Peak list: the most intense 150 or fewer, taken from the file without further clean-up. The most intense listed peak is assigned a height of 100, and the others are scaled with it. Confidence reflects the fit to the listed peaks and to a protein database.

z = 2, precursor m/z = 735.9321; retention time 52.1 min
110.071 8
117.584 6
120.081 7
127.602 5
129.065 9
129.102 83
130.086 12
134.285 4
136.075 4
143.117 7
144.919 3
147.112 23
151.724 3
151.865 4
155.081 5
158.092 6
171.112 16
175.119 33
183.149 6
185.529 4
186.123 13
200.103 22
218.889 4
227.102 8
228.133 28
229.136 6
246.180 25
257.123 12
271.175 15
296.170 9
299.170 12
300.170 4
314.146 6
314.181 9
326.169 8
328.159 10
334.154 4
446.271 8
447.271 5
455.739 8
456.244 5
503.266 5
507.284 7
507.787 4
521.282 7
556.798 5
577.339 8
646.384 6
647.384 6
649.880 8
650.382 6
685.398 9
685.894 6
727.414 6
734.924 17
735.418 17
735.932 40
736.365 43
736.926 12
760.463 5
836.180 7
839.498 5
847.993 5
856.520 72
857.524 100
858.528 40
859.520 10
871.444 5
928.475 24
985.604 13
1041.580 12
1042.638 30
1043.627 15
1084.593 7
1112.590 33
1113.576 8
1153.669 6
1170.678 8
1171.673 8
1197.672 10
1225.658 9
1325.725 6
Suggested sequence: SRELGGTGLGLAIVK
P(correct): 0.90
Also possible: n/a
Precursor mass error: -4.7 ppm; Explained intensity: 28%; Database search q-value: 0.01; Taxon: Nitrospira moscoviensis; Observed mass: 1469.850 Da
Identified fragments: 147.112 is y1 | 246.180 is y2 | 985.604 is y11 | 871.444 is b9 | 928.475 is b10 | 1041.580 is b11 | 521.282 is b11^2 | 1112.590 is b12 | 556.798 is b12^2 | 1225.658 is b13 | 129.102 is y1-H2O | 130.086 is y1-NH3 | 455.739 is b10-H2O^2 | 727.414 is precursor-NH3^2 | 735.932 is precursor^2 | 456.244 is b10-H2O^2 13C

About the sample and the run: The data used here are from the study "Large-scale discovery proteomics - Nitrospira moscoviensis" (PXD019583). Material from Nitrospira moscoviensis was analysed. Experimental condition: run type: fraction series; strain: M-1; genome: NZ_CP011801.1; material: cells; medium: NOB mineral salts medium with nitrite; setting: membrane bioreactor, steady state; extract: soluble protein fraction, high pH reversed-phase fractionated; fraction: high pH fraction 6. The peptides come from proteins digested with trypsin. The peptides were measured on Q Exactive.